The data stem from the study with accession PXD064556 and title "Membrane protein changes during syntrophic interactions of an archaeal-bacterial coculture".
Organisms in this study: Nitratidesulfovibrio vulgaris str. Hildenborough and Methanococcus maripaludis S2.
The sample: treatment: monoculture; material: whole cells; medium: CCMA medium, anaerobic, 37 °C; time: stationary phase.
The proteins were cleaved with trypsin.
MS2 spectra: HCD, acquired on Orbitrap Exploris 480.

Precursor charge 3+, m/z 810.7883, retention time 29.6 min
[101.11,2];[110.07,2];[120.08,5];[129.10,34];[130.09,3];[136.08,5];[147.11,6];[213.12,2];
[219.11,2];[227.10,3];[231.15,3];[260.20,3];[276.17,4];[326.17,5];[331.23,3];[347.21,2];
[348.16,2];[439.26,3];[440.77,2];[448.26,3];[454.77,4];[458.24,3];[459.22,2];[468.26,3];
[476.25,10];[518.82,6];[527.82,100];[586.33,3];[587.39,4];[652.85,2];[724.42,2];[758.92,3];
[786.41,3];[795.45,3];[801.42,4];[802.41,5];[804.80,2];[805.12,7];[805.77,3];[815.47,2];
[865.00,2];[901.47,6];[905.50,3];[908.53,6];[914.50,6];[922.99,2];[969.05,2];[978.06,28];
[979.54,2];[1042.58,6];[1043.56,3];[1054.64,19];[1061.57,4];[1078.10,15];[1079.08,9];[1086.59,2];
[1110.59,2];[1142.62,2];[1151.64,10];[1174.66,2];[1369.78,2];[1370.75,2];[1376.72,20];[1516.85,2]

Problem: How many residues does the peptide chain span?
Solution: Residues: 21.

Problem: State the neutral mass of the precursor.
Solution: It comes to 2429.343 Da, via (m/z − 1.00728) × 3.

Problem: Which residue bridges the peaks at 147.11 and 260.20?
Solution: The match is leucine or isoleucine (L/I): gap 113.09, residue mass 113.08.

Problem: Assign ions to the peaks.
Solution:
147.11	y1
260.20	y2
331.23	y3
587.39	y5
1054.64	y9
527.82	y9(2+)
1369.78	y12
1516.85	y13
758.92	y13(2+)
815.47	y14(2+)
865.00	y15(2+)
978.06	y17(2+)
1042.58	y18(2+)
1078.10	y19(2+)
1151.64	y20(2+)
276.17	b2
347.21	b3
476.25	b4
801.42	b7
914.50	b8
1061.57	b9
1174.66	b10
1376.72	b12
1142.62	b20(2+)
129.10	y1-18
130.09	y1-17
518.82	y9-18(2+)
969.05	y17-18(2+)
458.24	b4-18
459.22	b4-17
1043.56	b9-18
101.11	a1
448.26	a4
805.12	prec-17(3+)
219.11	FA internal
227.10	EP internal
326.17	PEV internal
348.16	FAE internal
439.26	PEVL internal
468.26	DPRV internal
586.33	PEVLF internal
724.42	PRVDKQ internal
120.08	imm(F)

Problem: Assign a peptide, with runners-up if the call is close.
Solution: KFAEPEVLFLSDPRVDKQALK
Confidence in the match: 0.99
Other candidates: none

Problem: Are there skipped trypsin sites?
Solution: The chain stayed uncut after K1, R14 and K17, which makes 3.